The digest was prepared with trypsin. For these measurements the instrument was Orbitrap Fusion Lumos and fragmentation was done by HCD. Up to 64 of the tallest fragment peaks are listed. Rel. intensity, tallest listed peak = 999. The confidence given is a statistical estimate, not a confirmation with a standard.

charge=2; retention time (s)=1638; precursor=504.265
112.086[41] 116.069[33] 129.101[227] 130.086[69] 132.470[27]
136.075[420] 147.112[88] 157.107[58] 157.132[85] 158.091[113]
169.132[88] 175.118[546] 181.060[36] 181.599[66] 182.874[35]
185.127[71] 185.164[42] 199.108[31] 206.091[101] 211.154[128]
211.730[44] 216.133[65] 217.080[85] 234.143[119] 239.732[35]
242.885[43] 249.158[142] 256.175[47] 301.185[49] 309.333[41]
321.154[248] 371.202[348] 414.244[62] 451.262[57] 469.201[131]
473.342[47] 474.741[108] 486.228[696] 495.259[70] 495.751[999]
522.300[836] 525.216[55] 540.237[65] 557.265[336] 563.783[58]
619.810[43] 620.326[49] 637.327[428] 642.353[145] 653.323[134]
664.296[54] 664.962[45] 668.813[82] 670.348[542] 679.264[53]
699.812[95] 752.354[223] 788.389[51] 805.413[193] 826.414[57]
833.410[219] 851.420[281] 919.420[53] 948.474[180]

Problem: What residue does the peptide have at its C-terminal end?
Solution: Residue: arginine (R).

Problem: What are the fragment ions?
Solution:
| m/z | ion |
|---|---|
| 175.118 | y1 |
| 451.262 | y3 |
| 522.300 | y4 |
| 637.327 | y5 |
| 752.354 | y6 |
| 851.420 | y7 |
| 256.175 | b2 |
| 371.202 | b3 |
| 486.228 | b4 |
| 557.265 | b5 |
| 670.348 | b6 |
| 833.410 | b7 |
| 157.107 | y1-H2O |
| 158.091 | y1-NH3 |
| 321.154 | y2-NH3 |
| 469.201 | b4-NH3 |
| 540.237 | b5-NH3 |
| 653.323 | b6-NH3 |
| 642.353 | a6 |
| 805.413 | a7 |
| 495.259 | prec-H2O²⁺ |
| 495.751 | prec-NH3²⁺ |
| 157.132 | int AL-CO |
| 185.127 | int AL |
| 112.086 | imm(R-NH3) |
| 136.075 | imm(Y) |

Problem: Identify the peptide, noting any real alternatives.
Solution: RVDDALYR
Probability: 99%
Other possibilities: none in contention